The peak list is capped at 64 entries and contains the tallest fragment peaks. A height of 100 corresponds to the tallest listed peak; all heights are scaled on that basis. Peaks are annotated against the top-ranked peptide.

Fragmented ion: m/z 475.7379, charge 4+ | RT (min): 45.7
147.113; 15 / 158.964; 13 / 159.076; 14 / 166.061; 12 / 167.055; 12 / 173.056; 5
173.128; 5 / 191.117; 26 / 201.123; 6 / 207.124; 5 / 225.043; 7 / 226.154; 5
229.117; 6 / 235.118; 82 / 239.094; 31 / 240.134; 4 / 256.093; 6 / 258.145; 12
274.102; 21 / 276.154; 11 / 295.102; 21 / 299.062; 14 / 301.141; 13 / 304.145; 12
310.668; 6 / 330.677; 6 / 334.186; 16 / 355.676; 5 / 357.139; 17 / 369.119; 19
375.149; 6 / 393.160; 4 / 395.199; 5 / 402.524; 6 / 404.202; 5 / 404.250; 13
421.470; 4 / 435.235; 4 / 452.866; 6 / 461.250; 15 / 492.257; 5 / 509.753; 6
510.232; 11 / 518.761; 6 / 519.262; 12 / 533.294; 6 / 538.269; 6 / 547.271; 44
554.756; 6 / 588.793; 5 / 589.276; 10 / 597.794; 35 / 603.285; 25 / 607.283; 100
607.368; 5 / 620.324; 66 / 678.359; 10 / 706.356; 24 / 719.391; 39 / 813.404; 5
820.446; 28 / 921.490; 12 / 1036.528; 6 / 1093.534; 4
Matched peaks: y_1 (147.11), y_2 (276.15), y_3 (404.25), y_4 (533.29), y_5 (620.32), y_5^2 (310.67), y_6 (719.39), y_7 (820.45), y_8 (921.49), y_8^2 (461.25), y_9^2 (518.76), y_10 (1093.53), y_10^2 (547.27), y_11^2 (597.79), b_2 (235.12), b_3 (334.19), b_4 (435.24), b_5 (492.26), b_6 (607.28), b_6^2 (304.15), b_7 (706.36), b_8^2 (404.20), y_2-18 (258.15), y_9-18^2 (509.75), y_10-18^2 (538.27), y_11-18^2 (588.79), b_6-18 (589.28), b_8-18^2 (395.20), a_2 (207.12), a_7 (678.36), internal TG (159.08), internal GD (173.06), internal VT-28 (173.13), internal VT (201.12), internal TGD-18 (256.09), internal TGD (274.10), internal TGDT (375.15)
Likeliest peptide: PHVTGDVTGDTTVSEKEK
Match confidence: 99%
Molecular formula: C79H130N22O32
Calculated monoisotopic mass: 1898.9222 Da
Explained intensity: 69%
Backbone bonds with an ion: 16 of 17
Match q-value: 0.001
Measured neutral mass: 1898.922 Da
Order not fixed by the main ion series: P1-H2

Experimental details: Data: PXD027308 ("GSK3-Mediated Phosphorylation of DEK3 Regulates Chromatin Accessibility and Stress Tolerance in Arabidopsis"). Organism(s): Arabidopsis thaliana. Digestion: trypsin. Fragment spectra were generated by HCD and measured on Q Exactive.